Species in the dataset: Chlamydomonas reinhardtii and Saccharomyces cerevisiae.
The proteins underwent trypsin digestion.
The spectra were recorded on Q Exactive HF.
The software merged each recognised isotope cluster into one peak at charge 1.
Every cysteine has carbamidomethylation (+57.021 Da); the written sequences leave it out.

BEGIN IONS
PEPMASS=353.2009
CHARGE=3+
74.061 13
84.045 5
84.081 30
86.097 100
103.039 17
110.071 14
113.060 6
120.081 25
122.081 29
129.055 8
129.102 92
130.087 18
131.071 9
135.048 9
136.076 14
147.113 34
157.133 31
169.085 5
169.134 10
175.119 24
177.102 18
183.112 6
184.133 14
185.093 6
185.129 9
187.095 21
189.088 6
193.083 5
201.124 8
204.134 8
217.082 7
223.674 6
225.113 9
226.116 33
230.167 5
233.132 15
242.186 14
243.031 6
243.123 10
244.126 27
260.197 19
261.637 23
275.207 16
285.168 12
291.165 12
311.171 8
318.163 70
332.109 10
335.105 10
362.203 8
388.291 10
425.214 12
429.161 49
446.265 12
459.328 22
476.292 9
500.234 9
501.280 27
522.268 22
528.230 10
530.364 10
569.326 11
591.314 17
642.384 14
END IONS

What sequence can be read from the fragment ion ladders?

The 3+ precursor ion, m/z 353.2009, has neutral mass 1056.581 Da.

The y-ion series, read from the C-terminus, with a start of 19.018 (water plus a proton):
y1 147.113: +128.095 = K
y2 275.207: +128.094 = K
y3 388.291: +113.084 = L/I
y4 459.328: +71.037 = A
y5 530.364: +71.036 = A
MH+ exceeds the last y ion by 527.22, corresponding to a stretch that the mass alone does not identify

We read the b series from the N-terminus, starting from a proton (1.007):
b2 185.093: +184.086 = possibly P + S
b4 429.161: +244.068 = possibly D + E
b5 528.230: +99.069 = V

So far the sequence reads <gap 184.086><gap 244.068>VAALKK, with masses in place of the unread parts. I and L are not distinguished.

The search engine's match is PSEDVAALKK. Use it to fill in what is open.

PS weighs 184.085, for the gap of 184.086.
ED weighs 244.070, for the gap of 244.068.
The whole peptide comes to 1056.582 Da, against 1056.581 measured.

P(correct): 0.99
Identified fragments:
ion	m/z
y_1	147.113
y_1 2+	74.061
y_2	275.207
y_3	388.291
y_4	459.328
y_4 2+	230.167
y_5	530.364
b_2	185.093
b_4	429.161
b_5	528.230
y_1-H2O	129.102
y_1-NH3	130.087
a_5	500.234
internal SED	332.109
imm(E-H2O)	84.045
imm(K-NH3)	84.081
imm(L/I)	86.097